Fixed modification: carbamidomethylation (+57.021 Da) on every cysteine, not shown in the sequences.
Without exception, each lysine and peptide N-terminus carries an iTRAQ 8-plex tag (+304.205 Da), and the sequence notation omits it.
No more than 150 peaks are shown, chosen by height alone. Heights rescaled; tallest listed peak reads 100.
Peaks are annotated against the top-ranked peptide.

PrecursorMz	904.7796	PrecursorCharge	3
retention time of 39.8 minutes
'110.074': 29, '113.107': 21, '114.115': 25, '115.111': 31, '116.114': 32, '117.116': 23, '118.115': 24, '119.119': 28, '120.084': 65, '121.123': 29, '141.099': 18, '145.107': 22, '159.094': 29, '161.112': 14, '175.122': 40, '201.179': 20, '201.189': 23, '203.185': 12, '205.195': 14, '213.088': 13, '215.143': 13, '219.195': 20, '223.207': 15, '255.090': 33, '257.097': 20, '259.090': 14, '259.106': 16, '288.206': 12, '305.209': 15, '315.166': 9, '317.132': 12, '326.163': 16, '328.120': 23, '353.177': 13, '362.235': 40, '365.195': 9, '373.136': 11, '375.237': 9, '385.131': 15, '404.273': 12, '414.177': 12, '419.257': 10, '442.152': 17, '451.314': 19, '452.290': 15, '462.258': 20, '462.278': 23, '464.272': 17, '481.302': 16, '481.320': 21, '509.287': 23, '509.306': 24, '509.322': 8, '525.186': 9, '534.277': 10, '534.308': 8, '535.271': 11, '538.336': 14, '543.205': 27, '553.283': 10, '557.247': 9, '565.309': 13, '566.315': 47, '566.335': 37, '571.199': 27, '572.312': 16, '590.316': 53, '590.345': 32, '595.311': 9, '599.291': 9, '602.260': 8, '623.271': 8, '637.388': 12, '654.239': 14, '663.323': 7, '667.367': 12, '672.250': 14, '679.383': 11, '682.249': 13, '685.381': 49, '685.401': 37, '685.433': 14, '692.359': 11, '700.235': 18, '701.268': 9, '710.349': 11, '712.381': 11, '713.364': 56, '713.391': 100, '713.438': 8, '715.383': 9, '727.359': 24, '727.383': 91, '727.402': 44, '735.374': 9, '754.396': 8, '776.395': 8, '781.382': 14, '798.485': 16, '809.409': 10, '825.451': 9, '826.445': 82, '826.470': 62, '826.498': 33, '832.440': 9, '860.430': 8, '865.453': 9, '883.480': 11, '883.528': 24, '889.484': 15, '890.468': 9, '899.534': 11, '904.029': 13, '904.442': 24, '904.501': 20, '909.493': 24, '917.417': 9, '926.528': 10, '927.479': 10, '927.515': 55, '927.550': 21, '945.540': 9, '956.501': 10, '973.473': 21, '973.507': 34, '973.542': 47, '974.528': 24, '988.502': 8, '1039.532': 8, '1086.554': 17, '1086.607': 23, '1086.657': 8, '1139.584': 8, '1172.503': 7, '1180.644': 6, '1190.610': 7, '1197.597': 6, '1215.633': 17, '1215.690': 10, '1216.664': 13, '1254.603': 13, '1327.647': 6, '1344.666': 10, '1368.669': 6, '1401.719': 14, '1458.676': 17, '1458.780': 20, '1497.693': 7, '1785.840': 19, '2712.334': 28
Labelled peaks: 175.122 -> y1 | 288.206 -> y2 | 375.237 -> y3 | 462.258 -> y4 | 590.316 -> y5 | 727.383 -> y6 | 826.445 -> y7 | 973.507 -> y8 | 1086.607 -> y9 | 1215.633 -> y10 | 1344.666 -> y11 | 1401.719 -> y12 | 1785.840 -> y16 | 362.235 -> b1 | 509.306 -> b2 | 566.315 -> b3 | 713.391 -> b4 | 826.470 -> b5 | 927.515 -> b6 | 1139.584 -> b8 | 1254.603 -> b9 | 1368.669 -> b11 | 1497.693 -> b12 | 572.312 -> y5-H2O | 710.349 -> y6-NH3 | 809.409 -> y7-NH3 | 956.501 -> y8-NH3 | 1327.647 -> y11-NH3 | 692.359 -> y12-H2O++ | 909.493 -> b6-H2O | 481.302 -> a2 | 538.336 -> a3 | 2712.334 -> p | 373.136 -> int(GGEE) | 385.131 -> int(PDDG) | 442.152 -> int(PDDGG) | 571.199 -> int(PDDGGE) | 110.074 -> Imm-H | 305.209 -> cleaved tag | 113.107 -> tag reporter | 114.115 -> tag reporter | 115.111 -> tag reporter | 116.114 -> tag reporter | 117.116 -> tag reporter | 118.115 -> tag reporter | 119.119 -> tag reporter
Peptide: GFGFITPDDGGEELFVHQSSIR, 99%
Modified residues: only the fixed ones; Error: -12.1 ppm; Share of listed intensity explained: 42%; Protein match: Uncharacterized protein (Ahy_B03g067931, A0A445A8H5); Residues: 16-37; Order taken from the database: P7-D8

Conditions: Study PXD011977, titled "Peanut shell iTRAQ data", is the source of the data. The sample is from Arachis hypogaea. The sample: run type: fraction series; material: shell; extract: high-pH reversed-phase peptide fraction; itraq channels: mixed treatment conditions. Digestion enzyme: trypsin. Measurements were performed with TripleTOF 5600 as the instrument.